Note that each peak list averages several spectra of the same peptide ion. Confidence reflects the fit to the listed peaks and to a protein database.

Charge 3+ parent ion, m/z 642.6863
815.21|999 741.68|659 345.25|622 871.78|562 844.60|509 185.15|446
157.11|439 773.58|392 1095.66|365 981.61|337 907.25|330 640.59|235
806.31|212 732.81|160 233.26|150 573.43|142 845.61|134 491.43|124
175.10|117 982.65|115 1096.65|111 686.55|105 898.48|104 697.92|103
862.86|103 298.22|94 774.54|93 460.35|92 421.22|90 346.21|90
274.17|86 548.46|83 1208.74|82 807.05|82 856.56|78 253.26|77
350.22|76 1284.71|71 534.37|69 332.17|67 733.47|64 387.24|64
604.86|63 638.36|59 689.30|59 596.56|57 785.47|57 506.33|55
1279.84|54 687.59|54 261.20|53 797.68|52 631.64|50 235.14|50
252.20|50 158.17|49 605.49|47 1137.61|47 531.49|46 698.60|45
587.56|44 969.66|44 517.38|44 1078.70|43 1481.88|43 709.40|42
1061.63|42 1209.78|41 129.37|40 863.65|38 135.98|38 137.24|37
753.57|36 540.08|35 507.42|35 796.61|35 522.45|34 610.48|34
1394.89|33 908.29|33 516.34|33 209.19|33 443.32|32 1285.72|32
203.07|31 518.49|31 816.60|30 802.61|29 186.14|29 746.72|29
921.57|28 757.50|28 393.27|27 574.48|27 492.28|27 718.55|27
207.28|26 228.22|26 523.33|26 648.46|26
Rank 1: IAIFSDALNHASIIDGIR
Posterior probability: 99%
PTMs: none
Elemental formula: C86H140N24O26
Bond coverage: 16 of 17
Peak identities: 175.10: y1 | 345.25: y3 | 460.35: y4 | 573.43: y5 | 686.55: y6 | 773.58: y7 | 844.60: y8 | 981.61: y9 | 491.43: y9²⁺ | 1095.66: y10 | 548.46: y10²⁺ | 1208.74: y11 | 604.86: y11²⁺ | 1279.84: y12 | 640.59: y12²⁺ | 1394.89: y13 | 697.92: y13²⁺ | 1481.88: y14 | 741.68: y14²⁺ | 815.21: y15²⁺ | 871.78: y16²⁺ | 907.25: y17²⁺ | 185.15: b2 | 298.22: b3 | 718.55: b7 | 443.32: y4-NH3 | 157.11: a2 or y1-H2O | 574.48: y5 M+1 | 687.59: y6 M+1 | 774.54: y7 M+1 | 845.61: y8 M+1 | 982.65: y9 M+1 | 1096.65: y10 M+1 | 1209.78: y11 M+1

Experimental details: Sampled organism(s): Zea mays. The data were collected using HCD fragmentation. Low-resolution MS/MS; allow 0.5 m/z on fragment masses.